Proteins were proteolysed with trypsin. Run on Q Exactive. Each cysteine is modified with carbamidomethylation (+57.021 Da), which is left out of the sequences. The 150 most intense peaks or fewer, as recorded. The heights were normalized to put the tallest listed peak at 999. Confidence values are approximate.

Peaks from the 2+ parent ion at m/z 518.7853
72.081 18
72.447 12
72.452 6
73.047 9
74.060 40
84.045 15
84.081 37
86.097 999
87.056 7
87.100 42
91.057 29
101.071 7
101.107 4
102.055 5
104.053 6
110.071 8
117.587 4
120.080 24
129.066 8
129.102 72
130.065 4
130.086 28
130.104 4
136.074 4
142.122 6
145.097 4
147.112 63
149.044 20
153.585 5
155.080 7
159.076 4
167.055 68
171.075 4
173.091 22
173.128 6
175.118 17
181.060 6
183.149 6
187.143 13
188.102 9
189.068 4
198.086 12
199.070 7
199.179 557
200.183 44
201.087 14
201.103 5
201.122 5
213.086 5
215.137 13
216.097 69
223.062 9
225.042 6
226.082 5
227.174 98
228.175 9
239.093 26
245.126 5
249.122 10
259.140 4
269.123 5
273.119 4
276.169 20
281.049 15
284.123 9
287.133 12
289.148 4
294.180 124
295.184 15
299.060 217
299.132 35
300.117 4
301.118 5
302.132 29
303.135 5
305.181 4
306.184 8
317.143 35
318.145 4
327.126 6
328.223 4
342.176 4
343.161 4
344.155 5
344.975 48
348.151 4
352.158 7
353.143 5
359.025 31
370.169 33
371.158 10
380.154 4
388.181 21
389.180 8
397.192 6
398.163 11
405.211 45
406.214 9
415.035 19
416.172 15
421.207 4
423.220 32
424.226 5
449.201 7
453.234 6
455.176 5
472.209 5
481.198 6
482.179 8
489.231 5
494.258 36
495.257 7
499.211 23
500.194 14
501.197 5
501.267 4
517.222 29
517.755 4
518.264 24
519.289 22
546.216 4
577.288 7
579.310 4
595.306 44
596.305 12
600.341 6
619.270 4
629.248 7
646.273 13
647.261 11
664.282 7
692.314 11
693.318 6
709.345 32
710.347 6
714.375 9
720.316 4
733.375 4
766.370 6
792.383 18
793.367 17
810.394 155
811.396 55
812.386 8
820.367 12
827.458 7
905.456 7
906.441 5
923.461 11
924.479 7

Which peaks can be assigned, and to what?
147.112,y1
294.180,y2
423.220,y3
494.258,y4
595.306,y5
709.345,y6
810.394,y7
227.174,b2
328.223,b3
129.102,y1-H2O
130.086,y1-NH3
276.169,y2-H2O
405.211,y3-H2O
577.288,y5-H2O
289.148,y5-H2O²⁺
692.314,y6-NH3
792.383,y7-H2O
793.367,y7-NH3
397.192,y7-NH3²⁺
453.234,y8-H2O²⁺
199.179,a2
145.097,int TA-CO
155.080,int TA-H2O
173.091,int TA
187.143,int IT-CO
188.102,int TN-CO
198.086,int TN-H2O
201.087,int AE
215.137,int IT
216.097,int TN
269.123,int NTA-H2O
284.123,int TAE-H2O
287.133,int NTA
299.132,int TNT-H2O
302.132,int TAE
317.143,int TNT
348.151,int AEF
388.181,int TNTA
416.172,int NTAE
449.201,int TAEF
74.060,imm. T
84.045,imm. E-H2O
84.081,imm. K-NH3
86.097,imm. L/I
87.056,imm. N
101.107,imm. K
102.055,imm. E
120.080,imm. F
87.100,imm. L/I 13C
130.104,y1-H2O 13C
200.183,a2 13C
228.175,b2 13C
295.184,y2 13C
303.135,int TAE 13C
318.145,int TNT 13C
389.180,int TNTA 13C
406.214,y3-H2O 13C
424.226,y3 13C
495.257,y4 13C
596.305,y5 13C
693.318,y6-NH3 13C
710.347,y6 13C
811.396,y7 13C

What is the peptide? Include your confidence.
LITNTAEFK
Match confidence: almost certain
Alternative assignments: nothing close

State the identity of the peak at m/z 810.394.
The ion observed at m/z 810.394 is y7. It represents the last 7 residues (TNTAEFK), charge 1+.

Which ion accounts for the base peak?
The annotation at m/z 86.097 is imm. L/I, which stands for the immonium ion of leucine or isoleucine.

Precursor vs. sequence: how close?
The error is -3.9 ppm relative to the theoretical m/z of 518.7873.

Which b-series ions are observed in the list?
b2 and b3.